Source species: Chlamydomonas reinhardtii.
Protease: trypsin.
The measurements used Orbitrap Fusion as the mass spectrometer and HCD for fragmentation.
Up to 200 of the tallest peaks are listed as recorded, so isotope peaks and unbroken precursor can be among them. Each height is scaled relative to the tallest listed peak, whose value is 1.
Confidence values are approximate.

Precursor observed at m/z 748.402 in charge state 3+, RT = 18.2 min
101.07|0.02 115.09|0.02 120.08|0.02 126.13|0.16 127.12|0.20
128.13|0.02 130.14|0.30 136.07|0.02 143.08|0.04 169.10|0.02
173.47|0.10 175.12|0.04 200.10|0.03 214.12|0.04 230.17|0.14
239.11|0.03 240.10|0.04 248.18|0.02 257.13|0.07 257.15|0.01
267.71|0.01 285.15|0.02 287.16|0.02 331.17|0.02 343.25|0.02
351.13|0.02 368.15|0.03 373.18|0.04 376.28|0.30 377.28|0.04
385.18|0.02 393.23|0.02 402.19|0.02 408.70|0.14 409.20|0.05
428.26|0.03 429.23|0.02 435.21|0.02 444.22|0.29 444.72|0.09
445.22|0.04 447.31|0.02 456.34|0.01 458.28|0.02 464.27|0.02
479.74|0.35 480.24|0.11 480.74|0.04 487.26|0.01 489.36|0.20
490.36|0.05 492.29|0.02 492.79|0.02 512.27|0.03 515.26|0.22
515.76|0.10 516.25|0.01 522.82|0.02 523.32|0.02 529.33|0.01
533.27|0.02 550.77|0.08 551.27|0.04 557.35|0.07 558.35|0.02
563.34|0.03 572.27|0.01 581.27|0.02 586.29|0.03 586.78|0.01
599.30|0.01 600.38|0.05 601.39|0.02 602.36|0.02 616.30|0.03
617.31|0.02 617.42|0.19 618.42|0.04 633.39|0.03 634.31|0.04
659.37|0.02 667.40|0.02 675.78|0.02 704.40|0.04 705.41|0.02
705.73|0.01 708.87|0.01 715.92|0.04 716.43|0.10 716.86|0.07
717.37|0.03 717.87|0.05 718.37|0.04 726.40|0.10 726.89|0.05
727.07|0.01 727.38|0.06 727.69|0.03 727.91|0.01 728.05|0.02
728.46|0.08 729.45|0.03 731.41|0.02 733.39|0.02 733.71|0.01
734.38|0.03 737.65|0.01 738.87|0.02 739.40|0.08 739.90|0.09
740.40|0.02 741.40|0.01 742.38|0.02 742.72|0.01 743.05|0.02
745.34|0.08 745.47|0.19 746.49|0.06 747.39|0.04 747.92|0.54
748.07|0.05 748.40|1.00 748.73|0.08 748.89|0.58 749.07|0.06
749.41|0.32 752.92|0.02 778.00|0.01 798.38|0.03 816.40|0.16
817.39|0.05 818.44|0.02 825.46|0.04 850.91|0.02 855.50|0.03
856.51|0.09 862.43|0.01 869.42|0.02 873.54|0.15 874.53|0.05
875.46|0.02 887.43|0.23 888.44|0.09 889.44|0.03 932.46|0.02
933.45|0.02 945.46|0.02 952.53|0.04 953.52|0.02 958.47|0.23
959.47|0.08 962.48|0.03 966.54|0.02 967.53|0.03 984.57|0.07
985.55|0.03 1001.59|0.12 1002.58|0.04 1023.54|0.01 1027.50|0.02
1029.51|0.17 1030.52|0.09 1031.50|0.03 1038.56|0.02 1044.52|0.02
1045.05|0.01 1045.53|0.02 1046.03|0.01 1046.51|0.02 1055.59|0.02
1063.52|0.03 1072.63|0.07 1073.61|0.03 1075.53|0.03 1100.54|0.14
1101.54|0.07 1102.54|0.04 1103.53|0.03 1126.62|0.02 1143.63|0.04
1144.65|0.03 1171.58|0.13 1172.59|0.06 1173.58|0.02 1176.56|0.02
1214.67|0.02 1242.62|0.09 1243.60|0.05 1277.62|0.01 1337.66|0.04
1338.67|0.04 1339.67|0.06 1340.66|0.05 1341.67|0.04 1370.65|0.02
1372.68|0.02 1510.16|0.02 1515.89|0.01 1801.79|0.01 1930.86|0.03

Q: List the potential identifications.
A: [+229.1629]-EQEEAAAAAAAQQQQLK[+229.1629]
Confidence: 90%

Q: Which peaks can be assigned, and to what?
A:
mz,ion
101.07,imm. Q
115.09,internal AA-CO
126.13,reporter ion
127.12,reporter ion
128.13,reporter ion
130.14,reporter ion
143.08,internal AA
200.10,internal AQ
214.12,internal AAA
230.17,tag ion
257.13,internal QQ
376.28,y1+
377.28,y1+ 13C
385.18,internal QQQ
489.36,y2+
490.36,y2+ 13C
617.42,y3+
745.47,y4+
798.38,b5-H2O+
816.40,b5+
856.51,y5-NH3+
869.42,b6-H2O+
873.54,y5+
887.43,b6+
888.44,b6+ 13C
889.44,b6+ 13C2
958.47,b7+
959.47,b7+ 13C
984.57,y6-NH3+
1001.59,y6+
1029.51,b8+
1030.52,b8+ 13C
1072.63,y7+
1100.54,b9+
1101.54,b9+ 13C
1102.54,b9+ 13C2
1171.58,b10+
1172.59,b10+ 13C
1242.62,b11+

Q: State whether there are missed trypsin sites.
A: No, none.

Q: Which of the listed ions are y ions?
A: y1, y2, y3, y4, y5, y6 and y7.